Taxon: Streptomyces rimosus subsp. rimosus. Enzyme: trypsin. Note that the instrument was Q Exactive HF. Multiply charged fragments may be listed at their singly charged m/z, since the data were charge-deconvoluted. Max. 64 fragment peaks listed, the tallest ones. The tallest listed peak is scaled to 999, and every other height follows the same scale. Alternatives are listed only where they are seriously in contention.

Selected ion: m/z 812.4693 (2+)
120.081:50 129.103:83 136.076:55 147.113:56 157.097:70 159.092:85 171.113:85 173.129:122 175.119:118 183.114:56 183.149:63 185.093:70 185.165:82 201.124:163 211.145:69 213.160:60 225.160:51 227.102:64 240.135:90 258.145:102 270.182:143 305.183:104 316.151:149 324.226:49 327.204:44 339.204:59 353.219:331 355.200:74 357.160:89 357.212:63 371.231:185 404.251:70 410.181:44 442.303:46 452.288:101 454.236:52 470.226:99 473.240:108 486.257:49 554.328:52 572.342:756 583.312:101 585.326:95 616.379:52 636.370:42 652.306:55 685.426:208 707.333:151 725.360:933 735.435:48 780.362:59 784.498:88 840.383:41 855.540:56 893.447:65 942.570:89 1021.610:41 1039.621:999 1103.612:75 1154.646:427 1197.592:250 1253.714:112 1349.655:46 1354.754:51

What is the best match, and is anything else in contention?
LGVTVDPSAVLPAVGTK (99%)

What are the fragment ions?
129.103 is y1-H2O | 147.113 is y1 | 157.097 is internal GV | 171.113 is b2 | 173.129 is internal VT-CO | 183.114 is internal VT-H2O | 183.149 is internal LP-CO | 185.093 is internal PS | 185.165 is internal VL-CO | 201.124 is internal VT | 211.145 is internal LP | 213.160 is internal VL | 240.135 is internal GVT-H2O | 258.145 is internal GVT | 270.182 is b3 | 305.183 is y3 | 316.151 is internal TVD | 353.219 is b4-H2O | 355.200 is internal PSAV | 357.212 is internal GVTV | 371.231 is b4 | 404.251 is y4 | 452.288 is b5-H2O | 554.328 is y6-H2O | 572.342 is y6 | 585.326 is b6 | 685.426 is y7 | 784.498 is y8 | 855.540 is y9 | 942.570 is y10 | 1021.610 is y11-H2O | 1039.621 is y11 | 1154.646 is y12 | 1253.714 is y13 | 1354.754 is y14

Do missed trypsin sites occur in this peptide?
No, none.